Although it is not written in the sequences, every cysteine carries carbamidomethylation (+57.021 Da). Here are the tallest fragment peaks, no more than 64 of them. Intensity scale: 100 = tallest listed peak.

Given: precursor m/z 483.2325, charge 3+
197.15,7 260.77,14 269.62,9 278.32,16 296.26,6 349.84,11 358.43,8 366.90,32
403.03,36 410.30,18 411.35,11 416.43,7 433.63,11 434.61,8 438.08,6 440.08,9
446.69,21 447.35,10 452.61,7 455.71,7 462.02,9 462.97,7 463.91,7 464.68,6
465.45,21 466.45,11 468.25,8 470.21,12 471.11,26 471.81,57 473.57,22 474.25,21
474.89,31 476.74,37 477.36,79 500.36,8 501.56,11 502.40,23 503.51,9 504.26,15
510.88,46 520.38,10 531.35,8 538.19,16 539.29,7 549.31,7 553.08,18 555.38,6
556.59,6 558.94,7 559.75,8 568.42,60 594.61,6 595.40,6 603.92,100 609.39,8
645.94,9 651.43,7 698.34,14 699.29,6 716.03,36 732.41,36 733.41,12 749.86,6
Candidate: QIADQCPDSASKK (99%)
Modified residues: only the fixed ones
Formula: C58H98N18O23S
Theoretical neutral mass: 1446.6773 Da
Explained intensity: 46%
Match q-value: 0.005
Neutral mass: 1446.676 Da
Order taken from the database: Q1-I2, P7-D8, S9-K13
Ions assigned:
260.77	y5++
296.26	b3-NH3+
349.84	b6-H2O++
366.90	y7++
403.03	y11+++
410.30	b4-H2O+
446.69	y8++
477.36	precursor-H2O+++
510.88	y9++
520.38	y5+
538.19	b5-H2O+
568.42	y10++
603.92	y11++
698.34	b6-H2O+
732.41	y7+
733.41	y7+ M+1

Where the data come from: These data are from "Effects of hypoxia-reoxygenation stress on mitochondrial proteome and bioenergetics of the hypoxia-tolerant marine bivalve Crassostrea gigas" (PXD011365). Source species: Magallana gigas. The sample: material: gill mitochondria; extract: phosphoprotein-enriched mitochondrial proteins. Digestion protease: trypsin. Low-resolution MS/MS; allow 0.5 m/z on fragment masses.